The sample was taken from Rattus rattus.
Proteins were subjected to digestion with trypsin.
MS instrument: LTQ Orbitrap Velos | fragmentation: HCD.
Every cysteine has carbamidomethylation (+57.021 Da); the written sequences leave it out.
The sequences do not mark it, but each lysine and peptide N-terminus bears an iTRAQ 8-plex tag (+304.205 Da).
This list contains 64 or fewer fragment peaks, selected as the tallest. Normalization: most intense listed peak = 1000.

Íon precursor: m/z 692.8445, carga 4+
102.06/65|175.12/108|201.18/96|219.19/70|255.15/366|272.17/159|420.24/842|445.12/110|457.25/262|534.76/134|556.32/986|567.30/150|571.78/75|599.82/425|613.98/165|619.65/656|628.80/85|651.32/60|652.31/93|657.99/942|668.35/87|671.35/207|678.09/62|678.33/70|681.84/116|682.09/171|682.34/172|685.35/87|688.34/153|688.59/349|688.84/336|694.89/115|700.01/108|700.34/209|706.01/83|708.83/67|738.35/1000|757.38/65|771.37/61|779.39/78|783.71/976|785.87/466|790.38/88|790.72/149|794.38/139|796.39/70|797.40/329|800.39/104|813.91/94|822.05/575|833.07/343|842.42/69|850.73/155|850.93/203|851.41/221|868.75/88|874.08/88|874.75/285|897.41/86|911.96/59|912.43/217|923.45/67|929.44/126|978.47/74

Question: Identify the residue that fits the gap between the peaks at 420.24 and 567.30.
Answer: That is a gap of 147.06, so it matches phenylalanine (F) (residue mass 147.07).

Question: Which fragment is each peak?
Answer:
| m/z | ion |
|---|---|
| 175.12 | y1 |
| 272.17 | y2 |
| 457.25 | y4 |
| 556.32 | y5 |
| 671.35 | y6 |
| 800.39 | y7 |
| 929.44 | y8 |
| 571.78 | y10^2 |
| 628.80 | y11^2 |
| 685.35 | y12^2 |
| 794.38 | y13^2 |
| 850.93 | y14^2 |
| 619.65 | y15^3 |
| 657.99 | y16^3 |
| 783.71 | y19^3 |
| 420.24 | b1 |
| 567.30 | b2 |
| 668.35 | b3 |
| 797.40 | b4 |
| 912.43 | b5 |
| 534.76 | b6^2 |
| 700.34 | b8^2 |
| 813.91 | b10^2 |
| 842.42 | b11^2 |
| 613.98 | b12^3 |
| 700.01 | b14^3 |
| 738.35 | b15^3 |
| 771.37 | b16^3 |
| 790.38 | b17^3 |
| 833.07 | b18^3 |
| 255.15 | y2-17 |
| 785.87 | y13-17^2 |
| 779.39 | b4-18 |
| 911.96 | b12-17^2 |
| 688.34 | precursor-18^4 |
| 688.59 | precursor-17^4 |
| 923.45 | precursor^3 |
| 102.06 | E immonium |
| 688.84 | precursor-17^4 13C |
| 790.72 | b17^3 13C |
| 851.41 | y14^2 13C |

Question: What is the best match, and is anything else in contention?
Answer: DFTEDRIW[+31.9898]LNGREEDVGQPR
Reliability: strong
Close rivals: none in contention

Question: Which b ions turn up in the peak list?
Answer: b1, b2, b3, b4, b5, b6, b8, b10, b11, b12, b14, b15, b16, b17 and b18.